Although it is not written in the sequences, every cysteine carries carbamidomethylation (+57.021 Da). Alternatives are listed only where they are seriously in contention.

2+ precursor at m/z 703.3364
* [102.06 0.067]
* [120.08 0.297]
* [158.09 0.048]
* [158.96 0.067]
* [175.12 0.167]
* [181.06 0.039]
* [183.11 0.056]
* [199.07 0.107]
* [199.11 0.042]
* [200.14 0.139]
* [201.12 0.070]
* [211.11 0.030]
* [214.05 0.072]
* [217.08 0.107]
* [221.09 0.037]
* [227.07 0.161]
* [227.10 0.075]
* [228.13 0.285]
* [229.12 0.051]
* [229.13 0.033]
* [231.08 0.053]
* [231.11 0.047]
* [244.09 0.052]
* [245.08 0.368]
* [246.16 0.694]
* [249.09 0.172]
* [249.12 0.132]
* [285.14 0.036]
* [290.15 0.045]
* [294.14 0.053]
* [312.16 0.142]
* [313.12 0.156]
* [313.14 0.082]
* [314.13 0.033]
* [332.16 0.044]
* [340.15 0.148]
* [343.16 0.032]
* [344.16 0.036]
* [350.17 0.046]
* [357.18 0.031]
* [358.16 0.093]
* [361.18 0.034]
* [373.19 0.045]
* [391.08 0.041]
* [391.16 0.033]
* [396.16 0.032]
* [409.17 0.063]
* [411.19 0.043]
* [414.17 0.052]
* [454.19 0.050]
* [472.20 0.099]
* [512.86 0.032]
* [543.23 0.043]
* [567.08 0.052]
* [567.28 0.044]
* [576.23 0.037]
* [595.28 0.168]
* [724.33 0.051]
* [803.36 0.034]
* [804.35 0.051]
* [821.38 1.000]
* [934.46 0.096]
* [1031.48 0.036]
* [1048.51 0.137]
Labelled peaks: y1+ +R = 175.12, y2+ +A = 246.16, y3+ +D = 361.18, y5+ +SF = 595.28, y6+ +E = 724.33, y7+ +P = 821.38, y7++ = 411.19, y8+ +L = 934.46, y9+ +N = 1048.51, b2+ +ED = 245.08, b3+ +I = 358.16, b4+ +N = 472.20, y1-NH3+ = 158.09, y2-NH3+ = 229.13, y3-NH3+ = 344.16, y7-H2O+ = 803.36, y7-NH3+ = 804.35, y9-NH3+ = 1031.48, b2-H2O+ = 227.07, b3-H2O+ = 340.15, b4-H2O+ = 454.19, b5-H2O+ = 567.28, a1+ = 102.06, a2+ = 217.08, internal PE-CO = 199.11, internal IN-CO = 200.14, internal DI-CO = 201.12, internal PE = 227.10, internal IN = 228.13, internal DI = 229.12, internal PES = 314.13, internal DIN = 343.16, internal PESFD = 576.23, F immonium = 120.08
Ranking:
  EDINLPESFDAR	99%
Formula: C60H92N16O23
Precursor error: +4.4 ppm
Matched intensity: 72%
Bond coverage: 9 of 11
Observed mass: 1404.658 Da
Order not fixed by the main ion series: E1-D2, S8-F9

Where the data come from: Organism(s): Rattus norvegicus. Experimental condition: method: nanoLC-MS/MS, data-dependent acquisition, label-free. The proteins had been digested by trypsin.